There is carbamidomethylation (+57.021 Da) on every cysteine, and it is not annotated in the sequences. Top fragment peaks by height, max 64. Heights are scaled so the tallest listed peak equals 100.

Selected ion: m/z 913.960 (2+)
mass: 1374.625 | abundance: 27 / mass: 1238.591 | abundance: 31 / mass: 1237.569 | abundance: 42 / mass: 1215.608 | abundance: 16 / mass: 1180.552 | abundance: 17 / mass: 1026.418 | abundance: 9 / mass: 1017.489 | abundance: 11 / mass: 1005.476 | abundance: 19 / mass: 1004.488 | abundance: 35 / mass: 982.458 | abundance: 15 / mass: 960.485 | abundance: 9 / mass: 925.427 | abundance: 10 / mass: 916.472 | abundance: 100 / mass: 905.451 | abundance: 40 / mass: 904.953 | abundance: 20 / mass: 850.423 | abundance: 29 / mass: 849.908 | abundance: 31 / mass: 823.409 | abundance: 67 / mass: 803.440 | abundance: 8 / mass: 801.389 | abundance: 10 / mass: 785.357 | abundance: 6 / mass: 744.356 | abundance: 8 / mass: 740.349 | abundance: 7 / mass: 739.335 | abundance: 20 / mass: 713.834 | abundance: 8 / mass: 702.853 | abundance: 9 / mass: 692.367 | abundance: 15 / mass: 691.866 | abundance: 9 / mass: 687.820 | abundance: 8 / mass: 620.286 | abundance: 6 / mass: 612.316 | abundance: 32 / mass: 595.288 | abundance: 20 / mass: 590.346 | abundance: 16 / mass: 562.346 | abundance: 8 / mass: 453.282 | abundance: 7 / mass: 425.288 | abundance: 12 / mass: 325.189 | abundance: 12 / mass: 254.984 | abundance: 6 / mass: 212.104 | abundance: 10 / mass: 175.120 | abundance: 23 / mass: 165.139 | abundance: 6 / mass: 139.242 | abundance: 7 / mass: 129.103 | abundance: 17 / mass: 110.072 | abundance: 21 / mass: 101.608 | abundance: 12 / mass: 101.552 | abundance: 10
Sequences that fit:
1. KPNLHGYGHPNPPNER: 99%
Calculated monoisotopic mass: 1825.8972 Da | Explained intensity: 57% | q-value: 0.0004 | Protein's organism: Candida albicans | Residues the ladder does not order: G8-H9, P10-N11, P12-E15
Fragment matches:
mass: 1374.625 | abundance: 27 | ann: y_12 / mass: 1238.591 | abundance: 31 | ann: ? / mass: 1237.569 | abundance: 42 | ann: y_11 / mass: 1215.608 | abundance: 16 | ann: b_11 / mass: 1180.552 | abundance: 17 | ann: y_10 / mass: 1026.418 | abundance: 9 | ann: ? / mass: 1017.489 | abundance: 11 | ann: y_9 / mass: 1005.476 | abundance: 19 | ann: ? / mass: 1004.488 | abundance: 35 | ann: ? / mass: 982.458 | abundance: 15 | ann: ? / mass: 960.485 | abundance: 9 | ann: ? / mass: 925.427 | abundance: 10 | ann: ? / mass: 916.472 | abundance: 100 | ann: ? / mass: 905.451 | abundance: 40 | ann: precursor-17^2+ / mass: 904.953 | abundance: 20 | ann: precursor-18^2+ / mass: 850.423 | abundance: 29 | ann: b_8-17 / mass: 849.908 | abundance: 31 | ann: y_15^2+ / mass: 823.409 | abundance: 67 | ann: y_7 / mass: 803.440 | abundance: 8 | ann: ? / mass: 801.389 | abundance: 10 | ann: y_14^2+ / mass: 785.357 | abundance: 6 | ann: ? / mass: 744.356 | abundance: 8 | ann: y_13^2+ / mass: 740.349 | abundance: 7 | ann: ? / mass: 739.335 | abundance: 20 | ann: ? / mass: 713.834 | abundance: 8 | ann: ? / mass: 702.853 | abundance: 9 | ann: ? / mass: 692.367 | abundance: 15 | ann: ? / mass: 691.866 | abundance: 9 | ann: ? / mass: 687.820 | abundance: 8 | ann: y_12^2+ / mass: 620.286 | abundance: 6 | ann: ? / mass: 612.316 | abundance: 32 | ann: y_5 / mass: 595.288 | abundance: 20 | ann: y_5-17 / mass: 590.346 | abundance: 16 | ann: b_5 / mass: 562.346 | abundance: 8 | ann: a_5 / mass: 453.282 | abundance: 7 | ann: b_4 / mass: 425.288 | abundance: 12 | ann: a_4 / mass: 325.189 | abundance: 12 | ann: PNL internal / mass: 254.984 | abundance: 6 | ann: ? / mass: 212.104 | abundance: 10 | ann: PN internal / mass: 175.120 | abundance: 23 | ann: y_1 / mass: 165.139 | abundance: 6 | ann: ? / mass: 139.242 | abundance: 7 | ann: ? / mass: 129.103 | abundance: 17 | ann: ? / mass: 110.072 | abundance: 21 | ann: H immonium / mass: 101.608 | abundance: 12 | ann: ? / mass: 101.552 | abundance: 10 | ann: ?

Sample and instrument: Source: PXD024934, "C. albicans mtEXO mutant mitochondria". Source organism: Candida albicans. Sample conditions: material: isolated mitochondria; extract: FASP trypsin digest. Digestion of the proteins employed trypsin. Mass spectrometer LTQ Orbitrap Elite, fragmentation HCD.